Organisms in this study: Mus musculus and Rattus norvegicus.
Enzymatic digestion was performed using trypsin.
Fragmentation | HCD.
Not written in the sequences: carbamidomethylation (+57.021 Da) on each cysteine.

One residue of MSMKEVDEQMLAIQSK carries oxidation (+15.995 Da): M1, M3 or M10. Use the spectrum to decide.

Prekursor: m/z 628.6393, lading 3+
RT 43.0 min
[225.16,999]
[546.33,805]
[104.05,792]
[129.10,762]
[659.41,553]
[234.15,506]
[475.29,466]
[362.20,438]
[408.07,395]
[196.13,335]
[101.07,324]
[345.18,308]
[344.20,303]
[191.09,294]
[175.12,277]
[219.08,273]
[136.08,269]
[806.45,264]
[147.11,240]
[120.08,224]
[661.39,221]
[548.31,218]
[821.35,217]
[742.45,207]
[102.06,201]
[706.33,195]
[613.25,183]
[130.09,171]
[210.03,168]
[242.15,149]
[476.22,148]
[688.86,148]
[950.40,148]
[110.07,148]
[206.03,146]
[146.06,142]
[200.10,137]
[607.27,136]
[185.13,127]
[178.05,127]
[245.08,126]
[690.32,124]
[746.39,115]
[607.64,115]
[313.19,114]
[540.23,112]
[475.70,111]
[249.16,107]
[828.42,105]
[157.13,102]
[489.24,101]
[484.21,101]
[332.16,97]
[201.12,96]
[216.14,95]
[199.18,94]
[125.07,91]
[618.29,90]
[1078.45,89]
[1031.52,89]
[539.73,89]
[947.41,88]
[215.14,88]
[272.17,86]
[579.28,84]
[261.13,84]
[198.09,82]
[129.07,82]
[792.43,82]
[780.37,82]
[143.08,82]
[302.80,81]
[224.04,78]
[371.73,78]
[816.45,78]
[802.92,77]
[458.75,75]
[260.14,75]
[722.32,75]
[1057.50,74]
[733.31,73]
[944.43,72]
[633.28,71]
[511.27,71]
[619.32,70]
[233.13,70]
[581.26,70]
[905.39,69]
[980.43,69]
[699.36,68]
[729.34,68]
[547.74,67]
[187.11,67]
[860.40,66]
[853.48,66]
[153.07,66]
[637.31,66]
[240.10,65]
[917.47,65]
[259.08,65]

The modified site is M10, giving MSMKEVDEQM[Oxidation]LAIQSK. M10 fits b6 at 706.33, y7 at 806.45 and b7 at 821.35; the alternative, M3, fails to. The ions b2 at 219.08, y7 at 806.45 and b7 at 821.35 fit M10 and not M1.

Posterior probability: 99%
Peak annotations:
m/z 546.33: y5
m/z 104.05: immonium M
m/z 129.10: y1-H2O
m/z 659.41: y6
m/z 234.15: y2
m/z 475.29: y4
m/z 362.20: y3
m/z 101.07: immonium Q
m/z 345.18: y3-NH3
m/z 344.20: y3-H2O
m/z 191.09: a2
m/z 219.08: b2
m/z 806.45: y7
m/z 147.11: y1
m/z 821.35: b7
m/z 102.06: immonium E
m/z 706.33: b6
m/z 613.25: b10²⁺
m/z 130.09: y1-NH3
m/z 476.22: int(SMKE)
m/z 950.40: b8
m/z 313.19: int(AIQ)
m/z 540.23: b9²⁺ iso1
m/z 475.70: b8²⁺
m/z 332.16: int(M[Oxidation]LA)
m/z 216.14: y2-H2O
m/z 1078.45: b9
m/z 539.73: b9²⁺
m/z 458.75: y8-H2O²⁺
m/z 860.40: b15-H2O²⁺
m/z 917.47: y8-NH3